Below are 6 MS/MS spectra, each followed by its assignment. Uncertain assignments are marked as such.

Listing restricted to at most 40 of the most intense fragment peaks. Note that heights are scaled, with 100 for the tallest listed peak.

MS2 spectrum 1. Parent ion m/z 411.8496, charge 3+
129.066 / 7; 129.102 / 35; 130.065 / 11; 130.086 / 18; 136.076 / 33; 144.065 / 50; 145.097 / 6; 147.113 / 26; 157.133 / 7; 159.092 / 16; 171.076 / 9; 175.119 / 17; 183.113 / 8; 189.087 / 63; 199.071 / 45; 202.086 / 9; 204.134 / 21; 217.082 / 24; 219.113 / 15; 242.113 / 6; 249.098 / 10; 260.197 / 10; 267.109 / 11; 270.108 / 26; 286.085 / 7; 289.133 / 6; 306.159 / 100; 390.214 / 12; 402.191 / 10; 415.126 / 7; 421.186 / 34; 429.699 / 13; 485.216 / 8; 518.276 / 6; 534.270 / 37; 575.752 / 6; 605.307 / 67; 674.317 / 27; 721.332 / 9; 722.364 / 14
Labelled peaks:
- 129.102: y1-H2O
- 130.086: y1-NH3
- 136.076: imm Y
- 147.113: y1
- 159.092: imm W
- 204.134: y2
- 390.214: y3
- 421.186: y7-NH3^2+
- 429.699: y7^2+
- 485.216: y8^2+
- 721.332: y6
Peptide candidates: {"TYE[-18.0106]HEAMWGK": "low", "T[-18.0106]YEHEAMWGK": "low"}
The site of the modification is ambiguous.
Neutral mass: 1232.527 Da

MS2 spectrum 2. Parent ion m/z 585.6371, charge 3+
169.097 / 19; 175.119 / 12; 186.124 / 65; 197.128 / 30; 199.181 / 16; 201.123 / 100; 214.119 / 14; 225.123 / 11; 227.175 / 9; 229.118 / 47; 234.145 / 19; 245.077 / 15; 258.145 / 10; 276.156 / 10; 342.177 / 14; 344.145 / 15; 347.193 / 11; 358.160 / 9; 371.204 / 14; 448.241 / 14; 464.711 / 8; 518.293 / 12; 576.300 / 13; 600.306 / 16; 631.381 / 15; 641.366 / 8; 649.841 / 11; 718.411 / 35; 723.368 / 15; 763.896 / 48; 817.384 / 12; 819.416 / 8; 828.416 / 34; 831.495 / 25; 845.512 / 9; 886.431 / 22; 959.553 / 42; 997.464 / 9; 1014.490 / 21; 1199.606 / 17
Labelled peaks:
- 201.123: a2
- 229.118: b2
- 245.077: int. ED
- 258.145: y2-H2O
- 276.156: y2
- 344.145: b3
- 347.193: y3
- 358.160: int. EDL
- 448.241: y4
- 576.300: y5
- 600.306: y9^2+
- 649.841: y10^2+
- 723.368: y6
- 763.896: y12^2+
- 819.416: y13-H2O^2+
- 828.416: y13^2+
- 886.431: y7
- 997.464: y8-NH3
- 1014.490: y8
- 1199.606: y9
Peptide candidates: {"VEDLVK[+57.0215]QYFQTAEK": "high"}
Modified residues: carbamidomethylation on K6
Chemical formula: C79H123N19O26
Error: +0.5 ppm
Neutral mass: 1753.889 Da
Stretches of unproven order: E13-K14

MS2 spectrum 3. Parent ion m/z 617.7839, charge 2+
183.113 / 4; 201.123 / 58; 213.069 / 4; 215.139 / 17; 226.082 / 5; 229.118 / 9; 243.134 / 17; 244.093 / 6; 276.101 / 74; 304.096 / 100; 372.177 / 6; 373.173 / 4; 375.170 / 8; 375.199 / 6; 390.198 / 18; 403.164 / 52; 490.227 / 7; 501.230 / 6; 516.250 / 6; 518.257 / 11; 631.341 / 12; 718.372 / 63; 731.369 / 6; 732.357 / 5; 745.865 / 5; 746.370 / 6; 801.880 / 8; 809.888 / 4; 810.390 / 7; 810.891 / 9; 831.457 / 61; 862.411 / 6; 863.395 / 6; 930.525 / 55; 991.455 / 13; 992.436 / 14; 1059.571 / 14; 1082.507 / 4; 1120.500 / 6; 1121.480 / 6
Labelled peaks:
- 215.139: a2
- 243.134: b2
- 372.177: b3
- 375.199: y3
- 490.227: y4
- 732.357: y6
- 863.395: y7
- 992.436: y8
- 1121.480: y9
Peptide candidates: {"IEEMLEN[+0.9840]AER": "high"}
Modified residues: deamidation on N7
Chemical formula: C50H83N13O21S
Error: -1.2 ppm
Neutral mass: 1233.553 Da
Stretches of unproven order: L5-E6, A8-R10

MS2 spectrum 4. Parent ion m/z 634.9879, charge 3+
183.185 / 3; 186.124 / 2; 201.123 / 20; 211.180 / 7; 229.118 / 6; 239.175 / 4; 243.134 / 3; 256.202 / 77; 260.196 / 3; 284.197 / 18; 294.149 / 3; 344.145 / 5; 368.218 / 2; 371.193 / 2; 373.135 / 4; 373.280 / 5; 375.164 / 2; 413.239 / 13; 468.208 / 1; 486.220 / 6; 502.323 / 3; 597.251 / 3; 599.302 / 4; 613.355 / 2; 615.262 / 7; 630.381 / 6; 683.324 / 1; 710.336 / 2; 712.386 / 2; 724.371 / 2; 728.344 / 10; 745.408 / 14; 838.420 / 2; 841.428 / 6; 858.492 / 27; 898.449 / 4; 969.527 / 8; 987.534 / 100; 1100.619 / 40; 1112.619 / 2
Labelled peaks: none
Peptide candidates: not identified
Neutral mass: 1901.942 Da

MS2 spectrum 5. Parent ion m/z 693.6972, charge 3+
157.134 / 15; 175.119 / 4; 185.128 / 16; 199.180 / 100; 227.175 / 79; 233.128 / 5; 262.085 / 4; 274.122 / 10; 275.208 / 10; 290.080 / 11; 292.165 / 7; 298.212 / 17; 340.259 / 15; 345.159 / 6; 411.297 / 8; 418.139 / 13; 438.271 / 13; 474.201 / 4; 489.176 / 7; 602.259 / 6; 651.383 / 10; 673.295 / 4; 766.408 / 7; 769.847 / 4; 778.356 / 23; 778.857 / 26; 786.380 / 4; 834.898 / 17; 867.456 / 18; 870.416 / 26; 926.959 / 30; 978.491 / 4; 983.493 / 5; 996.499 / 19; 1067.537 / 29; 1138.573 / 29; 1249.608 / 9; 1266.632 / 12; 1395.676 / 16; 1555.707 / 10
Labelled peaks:
- 157.134: int. LA-CO
- 185.128: int. LA
- 199.180: a2
- 227.175: b2
- 262.085: int. C[+57.0215]E-CO
- 274.122: int. IC[+57.0215]
- 275.208: y2
- 290.080: int. C[+57.0215]E
- 292.165: int. YK
- 298.212: int. LLA
- 340.259: b3
- 345.159: int. AIC[+57.0215]
- 411.297: b4
- 418.139: int. C[+57.0215]EQ
- 438.271: y3
- 474.201: int. AIC[+57.0215]E
- 489.176: int. C[+57.0215]EQA
- 651.383: y5
- 766.408: y6
- 769.847: y13-NH3^2+
- 778.356: y13^2+
- 778.857: y13^2+ iso1
- 834.898: y14^2+
- 867.456: y7
- 870.416: y15^2+
- 926.959: y16^2+
- 978.491: y8-H2O
- 983.493: y17^2+
- 996.499: y8
- 1067.537: y9
- 1138.573: y10
- 1249.608: y11-NH3
- 1266.632: y11
- 1395.676: y12
- 1555.707: y13
Peptide candidates: {"ILLAIC[+57.0215]EQAAETN[+0.9840]NVYKK": "high"}
Modified residues: carbamidomethylation on C6 and deamidation on N13
Chemical formula: C91H151N23O30S
Error: -1.0 ppm
Neutral mass: 2078.070 Da
Stretches of unproven order: N14-V15

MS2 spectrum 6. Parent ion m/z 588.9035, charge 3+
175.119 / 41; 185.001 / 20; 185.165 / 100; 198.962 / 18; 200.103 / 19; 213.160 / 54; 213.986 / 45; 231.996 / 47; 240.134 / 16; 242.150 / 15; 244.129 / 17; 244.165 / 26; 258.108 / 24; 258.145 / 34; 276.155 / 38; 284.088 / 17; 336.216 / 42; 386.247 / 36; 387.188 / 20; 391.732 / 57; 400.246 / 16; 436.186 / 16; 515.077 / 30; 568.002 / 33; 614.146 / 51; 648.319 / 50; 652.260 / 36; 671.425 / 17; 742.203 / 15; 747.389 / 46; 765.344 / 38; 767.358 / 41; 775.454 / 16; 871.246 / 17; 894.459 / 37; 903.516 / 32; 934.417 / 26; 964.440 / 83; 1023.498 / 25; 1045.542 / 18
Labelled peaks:
- 258.145: y2-H2O
- 276.155: y2
- 387.188: y3-H2O
- 515.077: b5
- 614.146: b6
- 648.319: y5
- 742.203: b7
- 747.389: y6
- 871.246: b8
- 894.459: y7
- 1023.498: y8
Peptide candidates: {"GM[+15.9949]GEAVQEFVDKEEK and an iron(III) ion in place of three protons (+52.911 Da), position not fixed by the fragments": "high"}
Neutral mass: 1763.689 Da

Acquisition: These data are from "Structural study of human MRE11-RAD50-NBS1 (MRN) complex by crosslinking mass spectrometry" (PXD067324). The biological source of the sample is Homo sapiens. Crosslinking mass spectrometry of purified recombinant human MRE11-RAD50-NBS1 (MRN) complex bound to DNA in the presence of ATM, to support cryo-EM structural models of DNA end sensing. One crosslinked gel sample was injected twice with two stepped collision energy settings. Digested with trypsin. The instrument in this experiment was Orbitrap Exploris 480. Where isotope peaks gave a fragment's charge, it was converted to its singly charged m/z.